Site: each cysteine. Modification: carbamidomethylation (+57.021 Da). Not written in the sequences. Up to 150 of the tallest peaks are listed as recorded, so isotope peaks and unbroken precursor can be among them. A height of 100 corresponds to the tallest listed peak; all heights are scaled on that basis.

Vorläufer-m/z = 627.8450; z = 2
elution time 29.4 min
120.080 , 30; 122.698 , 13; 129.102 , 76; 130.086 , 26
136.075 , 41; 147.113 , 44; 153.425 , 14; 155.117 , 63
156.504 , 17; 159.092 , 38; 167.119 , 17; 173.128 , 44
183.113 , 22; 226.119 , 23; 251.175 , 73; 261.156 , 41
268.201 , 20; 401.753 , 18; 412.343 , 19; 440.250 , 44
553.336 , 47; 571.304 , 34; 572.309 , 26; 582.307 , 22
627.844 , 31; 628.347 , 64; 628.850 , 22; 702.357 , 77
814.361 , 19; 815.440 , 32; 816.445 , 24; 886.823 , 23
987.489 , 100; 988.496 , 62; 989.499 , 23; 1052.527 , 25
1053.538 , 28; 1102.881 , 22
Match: (+26.02)-IKGDIPASWNK
Confidence in the match: high, 85%
Modified residues: an acetaldehyde adduct on the N-terminus | Monoisotopic mass: 1253.6768 Da | Share of listed intensity explained: 56% | Backbone bonds with an ion: 5 of 10 | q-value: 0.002 | Source protein: Leucine-rich repeat-containing protein, typical subtype (Fjoh_3247, A5FEV4) | Residues: 1093-1103 | Observed mass: 1253.675 Da | Order not shown by the fragments: I1-K2, G3-D4, P6-W9
Peak labels:
147.113: y1
261.156: y2
702.357: y6
815.440: y7
987.489: y9
268.201: b2
440.250: b4
553.336: b5
129.102: y1-H2O
130.086: y1-NH3
251.175: b2-NH3
627.844: precursor++
159.092: Imm-W
816.445: y7 isotope
988.496: y9 isotope
989.499: y9 2nd isotope

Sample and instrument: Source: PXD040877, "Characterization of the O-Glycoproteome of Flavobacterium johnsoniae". The sample was sourced from Flavobacterium johnsoniae UW101. Digested with trypsin. The mass spectrometer used for acquisition was Orbitrap Fusion Lumos.